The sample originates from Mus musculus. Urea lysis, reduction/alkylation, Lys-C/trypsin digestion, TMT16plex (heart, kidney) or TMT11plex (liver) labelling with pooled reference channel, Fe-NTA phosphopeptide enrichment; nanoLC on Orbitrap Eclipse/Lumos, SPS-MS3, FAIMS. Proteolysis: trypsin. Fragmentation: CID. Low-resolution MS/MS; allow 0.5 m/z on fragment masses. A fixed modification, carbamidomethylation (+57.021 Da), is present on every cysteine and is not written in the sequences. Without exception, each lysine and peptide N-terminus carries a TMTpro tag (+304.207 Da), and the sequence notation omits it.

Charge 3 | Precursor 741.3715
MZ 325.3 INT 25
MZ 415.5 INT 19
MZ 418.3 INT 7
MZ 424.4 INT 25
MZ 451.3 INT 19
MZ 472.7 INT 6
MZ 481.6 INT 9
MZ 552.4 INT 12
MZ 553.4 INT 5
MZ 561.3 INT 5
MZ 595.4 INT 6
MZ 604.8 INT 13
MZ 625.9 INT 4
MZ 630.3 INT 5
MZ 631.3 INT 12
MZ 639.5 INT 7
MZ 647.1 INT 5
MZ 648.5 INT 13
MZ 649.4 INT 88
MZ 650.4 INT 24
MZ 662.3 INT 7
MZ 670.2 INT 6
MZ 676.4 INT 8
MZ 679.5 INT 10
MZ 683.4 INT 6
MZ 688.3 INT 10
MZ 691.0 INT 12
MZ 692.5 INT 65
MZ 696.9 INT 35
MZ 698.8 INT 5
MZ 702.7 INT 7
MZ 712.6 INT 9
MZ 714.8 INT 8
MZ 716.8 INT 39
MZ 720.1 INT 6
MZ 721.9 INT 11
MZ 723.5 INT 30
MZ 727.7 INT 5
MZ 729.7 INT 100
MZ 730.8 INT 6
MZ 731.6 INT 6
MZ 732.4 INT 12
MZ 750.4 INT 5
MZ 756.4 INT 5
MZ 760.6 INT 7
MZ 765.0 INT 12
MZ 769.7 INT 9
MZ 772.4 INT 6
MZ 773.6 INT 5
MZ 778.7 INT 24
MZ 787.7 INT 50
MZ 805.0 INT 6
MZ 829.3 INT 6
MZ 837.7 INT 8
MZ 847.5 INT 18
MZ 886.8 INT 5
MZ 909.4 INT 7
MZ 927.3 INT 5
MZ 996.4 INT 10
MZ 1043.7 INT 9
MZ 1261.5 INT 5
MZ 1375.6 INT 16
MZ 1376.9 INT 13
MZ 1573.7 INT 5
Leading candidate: LGSS[+79.9663]PTSSCNPTPTK, 0.70; alternatively LGS[+79.9663]SPTSSCNPTPTK, 0.25
Positional isomers that this scan does not fully resolve.
Protein match: Cytospin-B (Specc1, Q5SXY1) | Location: 130-144 | Organism: Mus musculus
Fragment matches (best match): 451.3 [y1 +K] | 552.4 [y2 +T] | 649.4 [y3 +P] | 325.3 [y3^2+] | 750.4 [y4 +T] | 847.5 [y5 +P] | 424.4 [y5^2+] | 481.6 [y6^2+ +N] | 561.3 [y7^2+ +C] | 604.8 [y8^2+ +S] | 648.5 [y9^2+ +S] | 698.8 [y10^2+ +T] | 418.3 [b1 +L] | 927.3 [b6] | 1261.5 [b9 +SSC] | 1375.6 [b10 +N] | 1573.7 [b12 +PT] | 787.7 [b12^2+] | 732.4 [y4-H2O] | 909.4 [b6-H2O] | 996.4 [b7-H2O] | 679.5 [b10-H2O^2+] | 837.7 [b14-H3PO4^2+] | 631.3 [b4-H3PO4 or b9^2+] | 688.3 [b10^2+ or b11-H3PO4^2+] | 553.4 [y2 13C] | 650.4 [y3 13C]